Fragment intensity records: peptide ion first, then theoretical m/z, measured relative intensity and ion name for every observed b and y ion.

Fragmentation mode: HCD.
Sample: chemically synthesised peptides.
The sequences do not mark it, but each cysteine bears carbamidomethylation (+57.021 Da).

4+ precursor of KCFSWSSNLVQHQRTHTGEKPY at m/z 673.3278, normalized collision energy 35
182.081; 19 = y1
279.134; 100 = y2
289.133; 9 = b2
297.150; 3 = y5(2+)
355.160; 3 = b5(2+)
407.229; 10 = y3
436.201; 4 = b3
523.233; 5 = b4
527.602; 3 = y13(3+)
555.755; 3 = b9(2+)
565.297; 3 = y14(3+)
593.293; 10 = y5
608.807; 4 = y10(2+)
677.337; 14 = y11(2+)
694.341; 4 = y6
709.313; 5 = b5
741.366; 10 = y12(2+)
790.900; 9 = y13(2+)
847.442; 5 = y14(2+)
883.377; 4 = b7
904.464; 4 = y15(2+)
991.496; 8 = y17(2+)
997.420; 11 = b8
1084.535; 2 = y18(2+)
1088.548; 2 = y9
1110.504; 5 = b9

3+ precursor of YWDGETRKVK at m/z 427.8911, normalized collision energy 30
147.113; 34 = y1
246.181; 7 = y2
316.216; 5 = y5(2+)
350.150; 5 = b2
409.248; 28 = y7(2+)
466.762; 100 = y8(2+)
559.801; 43 = y9(2+)
631.425; 7 = y5
760.468; 3 = y6
817.489; 5 = y7
932.516; 9 = y8

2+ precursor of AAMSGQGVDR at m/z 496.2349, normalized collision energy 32
143.081; 41 = b2
175.119; 30 = y1
274.122; 8 = b3
287.651; 1 = y5(2+)
290.146; 10 = y2
359.678; 1 = y7(2+)
361.154; 2 = b4
389.214; 4 = y3
446.236; 36 = y4
574.294; 13 = y5
631.316; 57 = y6
702.324; 12 = b8
718.348; 100 = y7
817.351; 1 = b9
849.388; 4 = y8

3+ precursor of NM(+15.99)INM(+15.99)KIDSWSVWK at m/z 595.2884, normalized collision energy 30
147.113; 64 = y1
262.086; 94 = b2
333.192; 66 = y2
375.170; 14 = b3
382.675; 8 = b6(2+)
432.261; 16 = y3
519.293; 36 = y4
574.809; 11 = y9(2+)
648.326; 27 = y10(2+)
705.348; 100 = y11(2+)
761.890; 81 = y12(2+)
764.343; 7 = b6
792.404; 51 = y6
907.431; 93 = y7
1020.515; 29 = y8
1148.610; 14 = y9

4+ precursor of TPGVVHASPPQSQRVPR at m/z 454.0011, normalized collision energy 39
175.119; 17 = y1
186.124; 3 = y3(2+)
199.108; 6 = b2
256.129; 2 = b3
272.172; 11 = y2
296.166; 4 = b6(2+)
355.537; 4 = y9(3+)
371.240; 5 = y3
435.749; 4 = y7(2+)
453.913; 30 = y12(3+)
484.275; 47 = y8(2+)
486.936; 4 = y13(3+)
532.802; 75 = y9(2+)
538.966; 9 = y15(3+)
571.317; 3 = y16(3+)
576.318; 74 = y10(2+)
611.836; 100 = y11(2+)
680.366; 35 = y12(2+)
729.900; 7 = y13(2+)
742.432; 2 = y6
807.945; 2 = y15(2+)
967.543; 5 = y8
1064.596; 2 = y9
1151.628; 3 = y10

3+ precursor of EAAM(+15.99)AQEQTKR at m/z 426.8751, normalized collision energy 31
175.119; 17 = y1
201.087; 7 = b2
202.634; 1 = y3(2+)
266.664; 3 = y4(2+)
272.124; 2 = b3
303.214; 9 = y2
331.185; 6 = y5(2+)
395.214; 19 = y6(2+)
404.262; 19 = y3
419.159; 1 = b4
430.733; 100 = y7(2+)
504.251; 38 = y8(2+)
532.320; 17 = y4
539.769; 23 = y9(2+)
575.288; 4 = y10(2+)
661.363; 34 = y5
789.421; 12 = y6
860.458; 17 = y7

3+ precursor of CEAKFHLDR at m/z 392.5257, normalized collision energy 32
175.119; 100 = y1
270.648; 41 = y4(2+)
290.081; 12 = b2
290.146; 30 = y2
344.182; 20 = y5(2+)
361.118; 6 = b3
403.230; 81 = y3
408.230; 10 = y6(2+)
443.748; 15 = y7(2+)
508.270; 5 = y8(2+)
540.289; 67 = y4
687.357; 63 = y5
815.452; 5 = y6

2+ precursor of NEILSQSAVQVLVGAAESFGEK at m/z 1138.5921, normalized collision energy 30
147.113; 9 = y1
244.093; 70 = b2
333.177; 15 = y3
357.177; 87 = b3
470.261; 20 = b4
480.245; 12 = y4
557.293; 11 = b5
567.277; 33 = y5
685.352; 3 = b6
696.320; 18 = y6
767.357; 29 = y7
772.384; 4 = b7
796.420; 2 = y16(2+)
838.394; 16 = y8
843.421; 9 = b8
895.416; 100 = y9
942.489; 7 = b9
994.484; 48 = y10
1070.548; 3 = b10
1107.568; 53 = y11
1206.636; 28 = y12
1334.695; 35 = y13
1433.763; 22 = y14
1504.801; 18 = y15
1591.833; 18 = y16
1806.923; 9 = y18

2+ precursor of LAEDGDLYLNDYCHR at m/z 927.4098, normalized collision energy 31
175.119; 18 = y1
185.128; 27 = b2
312.178; 12 = y2
314.171; 10 = b3
429.198; 4 = b4
472.209; 17 = y3
489.217; 4 = y7(2+)
570.748; 4 = y8(2+)
601.246; 18 = b6
635.272; 45 = y4
713.314; 14 = y11(2+)
714.330; 6 = b7
750.299; 27 = y5
770.828; 5 = y12(2+)
835.349; 16 = y13(2+)
864.342; 64 = y6
870.868; 6 = y14(2+)
877.394; 5 = b8
977.426; 100 = y7
1140.489; 87 = y8
1253.573; 35 = y9
1368.600; 14 = y10
1425.622; 16 = y11
1540.649; 6 = y12
1669.691; 3 = y13

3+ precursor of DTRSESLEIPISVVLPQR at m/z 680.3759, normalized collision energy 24
175.119; 2 = y1
356.229; 1 = y6(2+)
400.230; 33 = y3
459.712; 13 = b8(2+)
460.215; 7 = b4
504.814; 100 = y9(2+)
513.314; 22 = y4
516.254; 19 = b9(2+)
561.356; 8 = y10(2+)
564.780; 18 = b10(2+)
612.383; 36 = y5
621.322; 8 = b11(2+)
664.838; 6 = b12(2+)
711.451; 15 = y6
714.372; 7 = b13(2+)
763.907; 13 = b14(2+)
798.483; 38 = y7
820.449; 6 = b15(2+)
911.567; 7 = y8
918.416; 44 = b8
1008.620; 40 = y9
1031.500; 78 = b9

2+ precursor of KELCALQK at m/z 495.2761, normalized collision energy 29
147.113; 49 = y1
258.145; 42 = b2
275.171; 23 = y2
301.652; 2 = b5(2+)
371.229; 10 = b3
388.255; 14 = y3
459.293; 13 = y4
531.260; 6 = b4
602.297; 32 = b5
619.323; 30 = y5
715.381; 44 = b6
732.407; 92 = y6
843.439; 28 = b7
861.450; 100 = y7